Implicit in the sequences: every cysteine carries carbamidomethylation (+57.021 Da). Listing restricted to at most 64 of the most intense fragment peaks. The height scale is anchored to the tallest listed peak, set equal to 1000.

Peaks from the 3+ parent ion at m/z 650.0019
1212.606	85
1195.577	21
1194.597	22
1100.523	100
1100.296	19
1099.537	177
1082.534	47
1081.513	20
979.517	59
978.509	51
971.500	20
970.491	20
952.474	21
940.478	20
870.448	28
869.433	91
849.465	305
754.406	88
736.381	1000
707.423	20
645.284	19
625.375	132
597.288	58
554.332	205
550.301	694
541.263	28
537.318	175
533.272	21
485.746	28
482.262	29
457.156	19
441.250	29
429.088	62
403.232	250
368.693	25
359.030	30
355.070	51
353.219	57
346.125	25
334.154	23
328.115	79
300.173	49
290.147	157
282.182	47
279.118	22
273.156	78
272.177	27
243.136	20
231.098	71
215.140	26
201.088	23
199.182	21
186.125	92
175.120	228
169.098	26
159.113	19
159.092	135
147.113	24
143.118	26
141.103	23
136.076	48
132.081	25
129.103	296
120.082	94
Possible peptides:
#1 SGKPALAEDTEIWFLDR 99%
Mods: none
Monoisotopic mass: 1946.9738 Da
Mass error: +5.2 ppm
Matched intensity: 82%
Bonds covered: 13 of 16
Taxon: Homo sapiens
Precursor neutral mass: 1946.984 Da
Residues the ladder does not order: S1-K3, P4-A5
Labelled peaks: 175.120 = y1, 290.147 = y2, 403.232 = y3, 550.301 = y4, 736.381 = y5, 368.693 = y5²⁺, 849.465 = y6, 978.509 = y7, 1194.597 = y9, 273.156 = b3, 441.250 = b5, 554.332 = b6, 625.375 = b7, 754.406 = b8, 869.433 = b9, 970.491 = b10, 485.746 = b10²⁺, 1099.537 = b11, 1212.606 = b12, 533.272 = y4-NH3, 952.474 = b10-H2O, 1081.513 = b11-H2O, 541.263 = b11-H2O²⁺, 1195.577 = b12-NH3, 141.103 = int(PA-CO), 169.098 = int(PA), 186.125 = int(GK), 201.088 = int(AE), 215.140 = int(EI-CO), 231.098 = int(TE), 243.136 = int(EI), 272.177 = int(IW-CO), 282.182 = int(PAL), 300.173 = int(IW), 328.115 = int(EDT-H2O), 334.154 = int(WF), 346.125 = int(EDT), 353.219 = int(PALA), 482.262 = int(PALAE), 597.288 = int(PALAED), 120.082 = F immonium, 159.092 = W immonium, 971.500 = b10 M+1, 979.517 = y7 M+1

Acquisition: The origin of the sample is Homo sapiens. Digestion of the proteins employed trypsin. The data were collected using HCD fragmentation.